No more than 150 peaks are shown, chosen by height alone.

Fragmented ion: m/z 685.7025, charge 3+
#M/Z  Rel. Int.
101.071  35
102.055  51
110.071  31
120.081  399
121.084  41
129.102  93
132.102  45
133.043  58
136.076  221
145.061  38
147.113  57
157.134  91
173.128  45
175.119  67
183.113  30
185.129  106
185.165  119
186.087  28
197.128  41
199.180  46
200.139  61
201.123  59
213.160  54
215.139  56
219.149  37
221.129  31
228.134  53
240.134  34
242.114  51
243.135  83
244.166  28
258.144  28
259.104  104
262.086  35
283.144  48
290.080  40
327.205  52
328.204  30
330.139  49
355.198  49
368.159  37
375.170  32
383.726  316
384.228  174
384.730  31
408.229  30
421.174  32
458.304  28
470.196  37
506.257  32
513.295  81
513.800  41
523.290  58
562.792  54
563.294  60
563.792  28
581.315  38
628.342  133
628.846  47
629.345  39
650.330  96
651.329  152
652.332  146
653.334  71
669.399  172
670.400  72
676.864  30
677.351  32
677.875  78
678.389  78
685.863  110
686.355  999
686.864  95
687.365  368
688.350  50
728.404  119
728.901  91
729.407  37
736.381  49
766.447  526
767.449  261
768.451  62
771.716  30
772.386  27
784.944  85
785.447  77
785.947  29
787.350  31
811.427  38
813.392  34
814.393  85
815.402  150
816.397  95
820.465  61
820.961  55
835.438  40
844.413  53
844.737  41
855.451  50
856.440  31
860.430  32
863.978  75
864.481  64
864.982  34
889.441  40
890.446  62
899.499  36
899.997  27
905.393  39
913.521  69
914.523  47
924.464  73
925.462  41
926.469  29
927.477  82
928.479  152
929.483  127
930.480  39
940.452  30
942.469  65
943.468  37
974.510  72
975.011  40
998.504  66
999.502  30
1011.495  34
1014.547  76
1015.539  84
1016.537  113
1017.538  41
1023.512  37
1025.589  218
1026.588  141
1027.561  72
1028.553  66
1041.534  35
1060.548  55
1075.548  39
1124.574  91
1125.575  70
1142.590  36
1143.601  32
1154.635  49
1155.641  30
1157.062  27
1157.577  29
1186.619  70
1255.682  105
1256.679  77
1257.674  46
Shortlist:
#1 IAYTHTPASVTFPPTLNPK (confidence 0.90)
Monoisotopic mass: 2054.0837 Da; Error: +1.0 ppm; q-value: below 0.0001; Residues whose order the peaks leave open: I1-A2, Y3-A8, P14-N17
Fragment ions: 110.071 immonium H, 120.081 immonium F, 121.084 immonium F 13C, 129.102 y1-H2O, 136.076 immonium Y, 147.113 y1, 157.134 a2, 185.129 b2, 240.134 internal ASV-H2O, 244.166 y2, 258.144 internal ASV, 355.198 internal PASV, 383.726 y7²⁺, 384.228 y7²⁺ 13C, 384.730 y7²⁺ 13C2, 523.290 internal PPTLN, 562.792 b11-H2O²⁺, 563.294 b11-H2O²⁺ 13C, 563.792 b11-H2O²⁺ 13C2, 669.399 y6, 670.400 y6 13C, 766.447 y7, 767.449 y7 13C, 768.451 y7 13C2, 855.451 b8, 913.521 y8, 914.523 y8 13C, 924.464 b9-H2O, 925.462 b9-H2O 13C, 926.469 b9-H2O 13C2, 927.477 y17-NH3²⁺, 942.469 b9, 943.468 b9 13C, 1014.547 y9, 1023.512 b10-H2O, 1041.534 b10, 1124.574 b11-H2O, 1125.575 b11-H2O 13C, 1142.590 b11, 1143.601 b11 13C
Looks chimeric with: SGNASALTVTEPIHYQLVR [z=3] - 145.061 b2, 175.119 y1, 259.104 b3, 330.139 b4, 1025.589 y8, 1154.635 y9, 1255.682 y10

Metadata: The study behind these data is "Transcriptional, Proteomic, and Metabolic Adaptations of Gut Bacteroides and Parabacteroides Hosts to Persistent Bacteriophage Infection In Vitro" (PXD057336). enzyme=trypsin. Acquisition: HCD on Orbitrap Exploris 480.